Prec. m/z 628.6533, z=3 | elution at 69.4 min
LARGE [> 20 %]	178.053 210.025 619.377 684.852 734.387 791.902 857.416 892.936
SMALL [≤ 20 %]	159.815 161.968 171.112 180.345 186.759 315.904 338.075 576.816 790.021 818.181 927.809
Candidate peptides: {"VAMDVSEREQVSQHLR": 0.90}
PTMs: none | Theoretical neutral mass: 1882.9319 Da | Backbone bonds with an ion: 6 of 15 | Observed mass: 1882.938 Da | Order taken from the database: S6-E7, R8-R16
Ions assigned: 171.112 is b2, 576.816 is y9^2, 684.852 is y11^2, 734.387 is y12^2, 791.902 is y13^2, 857.416 is y14^2, 892.936 is y15^2

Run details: The study covers Leishmania tarentolae and Trypanosoma cruzi cruzi. Peptides were produced with trypsin as the protease. MS/MS acquired on Q Exactive.